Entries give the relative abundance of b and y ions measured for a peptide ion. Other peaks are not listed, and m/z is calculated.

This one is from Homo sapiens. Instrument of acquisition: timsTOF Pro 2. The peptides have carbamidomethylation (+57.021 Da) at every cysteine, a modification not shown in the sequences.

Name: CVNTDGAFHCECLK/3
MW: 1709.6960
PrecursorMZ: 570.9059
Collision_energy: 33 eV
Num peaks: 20
275.139 17 y4++
374.149 18 b3
420.228 13 y3
423.683 32 y6++
497.218 30 y7++
549.270 18 y4
561.247 21 y9++
618.760 19 y10++
646.245 26 b11++
647.245 20 b6
669.284 28 y11++
709.301 20 y5
718.282 13 b7
726.306 100 y12++
775.840 17 y13++
846.360 16 y6
993.428 23 y7
1121.487 15 y9
1236.514 14 y10
1337.561 6 y11

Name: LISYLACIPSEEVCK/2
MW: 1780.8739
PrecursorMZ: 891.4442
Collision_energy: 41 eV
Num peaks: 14
307.143 66 y2
314.207 36 b3
406.212 61 y3
477.271 63 b4
590.355 95 b5
661.392 58 b6
664.297 45 y5
821.423 26 b7
848.382 92 y7
934.507 100 b8
961.466 59 y8
1121.497 61 y9
1192.534 25 y10
1305.618 25 y11

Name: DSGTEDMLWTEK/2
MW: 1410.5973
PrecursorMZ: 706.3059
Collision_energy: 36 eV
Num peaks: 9
260.088 55 b3
377.203 67 y3
490.178 100 b5
563.282 78 y4
676.366 59 y5
807.407 26 y6
922.434 62 y7
1051.476 90 y8
1209.546 42 y10

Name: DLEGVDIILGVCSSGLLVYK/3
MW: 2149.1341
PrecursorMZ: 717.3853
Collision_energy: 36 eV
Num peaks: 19
310.176 100 y2
358.161 33 b3
409.245 45 y3
415.182 72 b4
513.768 57 y9++
514.251 44 b5
522.329 39 y4
591.813 50 y11++
629.278 73 b6
648.355 45 y12++
692.434 40 y6
742.362 39 b7
779.466 51 y7
855.446 45 b8
866.498 38 y8
1025.551 30 b10
1026.529 54 y9
1125.597 47 y10
1295.703 40 y12

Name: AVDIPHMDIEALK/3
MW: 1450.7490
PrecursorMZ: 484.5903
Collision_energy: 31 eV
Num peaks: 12
331.234 43 y3
410.218 52 y7++
460.277 55 y4
478.747 75 y8++
527.273 100 y9++
641.329 67 y11++
688.388 39 y6
690.863 62 y12++
819.428 29 y7
956.487 52 y8
1053.540 45 y9
1121.530 11 b10

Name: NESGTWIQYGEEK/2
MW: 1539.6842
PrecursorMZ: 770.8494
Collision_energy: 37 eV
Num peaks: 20
244.093 39 b2
276.155 13 y2
331.125 32 b3
388.146 15 b4
405.198 5 y3
462.219 30 y4
489.194 30 b5
625.283 48 y5
675.273 8 b6
753.341 100 y6
788.357 15 b7
866.425 59 y7
916.416 18 b8
1052.505 17 y8
1136.501 7 b10
1153.552 18 y9
1210.574 4 y10
1265.543 10 b11
1297.606 14 y11
1394.586 8 b12